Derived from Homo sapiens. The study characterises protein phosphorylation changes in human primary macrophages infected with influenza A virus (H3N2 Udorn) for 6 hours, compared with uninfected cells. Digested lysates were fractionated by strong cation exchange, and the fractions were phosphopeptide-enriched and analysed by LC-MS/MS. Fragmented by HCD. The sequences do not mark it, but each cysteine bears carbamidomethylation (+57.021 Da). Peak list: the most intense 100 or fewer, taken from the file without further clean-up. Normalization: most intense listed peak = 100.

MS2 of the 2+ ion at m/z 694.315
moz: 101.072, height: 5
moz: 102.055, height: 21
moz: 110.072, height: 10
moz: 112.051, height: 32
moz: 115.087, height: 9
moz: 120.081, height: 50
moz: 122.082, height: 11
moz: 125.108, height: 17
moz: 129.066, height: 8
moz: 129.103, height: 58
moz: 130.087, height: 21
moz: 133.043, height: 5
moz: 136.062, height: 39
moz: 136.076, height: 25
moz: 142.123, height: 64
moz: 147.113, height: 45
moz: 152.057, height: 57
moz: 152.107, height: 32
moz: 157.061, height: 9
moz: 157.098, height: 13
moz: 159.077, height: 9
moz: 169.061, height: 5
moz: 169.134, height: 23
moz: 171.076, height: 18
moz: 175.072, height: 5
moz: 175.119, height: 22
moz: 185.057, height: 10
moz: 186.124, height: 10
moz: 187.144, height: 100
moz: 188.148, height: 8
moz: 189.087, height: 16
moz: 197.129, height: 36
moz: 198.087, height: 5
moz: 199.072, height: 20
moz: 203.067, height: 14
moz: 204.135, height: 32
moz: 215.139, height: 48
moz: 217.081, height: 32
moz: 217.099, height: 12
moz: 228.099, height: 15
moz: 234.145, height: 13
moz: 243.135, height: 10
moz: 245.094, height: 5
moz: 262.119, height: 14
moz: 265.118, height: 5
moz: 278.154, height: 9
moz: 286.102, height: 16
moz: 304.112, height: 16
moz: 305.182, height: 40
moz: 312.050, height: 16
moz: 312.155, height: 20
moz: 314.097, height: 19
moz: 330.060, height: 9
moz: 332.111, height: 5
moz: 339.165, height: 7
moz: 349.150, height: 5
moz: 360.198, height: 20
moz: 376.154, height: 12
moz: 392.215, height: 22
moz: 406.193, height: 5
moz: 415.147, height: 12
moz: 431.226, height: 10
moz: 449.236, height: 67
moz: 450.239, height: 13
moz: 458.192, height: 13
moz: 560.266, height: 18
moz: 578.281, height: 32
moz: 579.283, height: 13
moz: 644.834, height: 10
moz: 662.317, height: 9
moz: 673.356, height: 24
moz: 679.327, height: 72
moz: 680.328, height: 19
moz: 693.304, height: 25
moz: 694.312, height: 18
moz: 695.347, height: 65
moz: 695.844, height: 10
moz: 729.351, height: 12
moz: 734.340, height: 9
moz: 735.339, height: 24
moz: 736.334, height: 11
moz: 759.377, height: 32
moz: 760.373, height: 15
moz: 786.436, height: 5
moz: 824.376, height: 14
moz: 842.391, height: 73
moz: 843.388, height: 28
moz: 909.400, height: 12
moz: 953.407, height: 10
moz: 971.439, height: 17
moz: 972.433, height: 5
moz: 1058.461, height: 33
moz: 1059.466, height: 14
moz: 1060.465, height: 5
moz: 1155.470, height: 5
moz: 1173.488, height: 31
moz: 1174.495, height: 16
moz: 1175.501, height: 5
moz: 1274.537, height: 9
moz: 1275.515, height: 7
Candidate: LTDSEYTEGSTGK
ID confidence: 0.99
PTMs: none
Share of listed intensity explained: 57%
Backbone bonds with an ion: 12 of 12
Protein's organism: Homo sapiens
Observed mass: 1386.615 Da
What each peak is:
147.113: y1 +K
204.135: y2 +G
305.182: y3 +T
392.215: y4 +S
449.236: y5 +G
578.281: y6 +E
679.327: y7 +T
842.391: y8 +Y
971.439: y9 +E
1058.461: y10 +S
1173.488: y11 +D
1274.537: y12 +T
215.139: b2 +LT
129.103: y1-H2O
130.087: y1-NH3
186.124: y2-H2O
431.226: y5-H2O
560.266: y6-H2O
824.376: y8-H2O
197.129: b2-H2O
312.155: b3-H2O
187.144: a2
694.312: precursor++
159.077: int TG
171.076: int ST-H2O
175.072: int DS-CO
185.057: int DS-H2O
189.087: int ST
199.072: int TD-H2O
203.067: int DS
217.081: int TD
265.118: int YT
286.102: int TDS-H2O
304.112: int TDS
314.097: int DSE-H2O
332.111: int DSE
102.055: imm E
136.076: imm Y
188.148: a2 isotope
450.239: y5 isotope
579.283: y6 isotope
680.328: y7 isotope
843.388: y8 isotope
1059.466: y10 isotope
1060.465: y10 2nd isotope
1174.495: y11 isotope
1175.501: y11 2nd isotope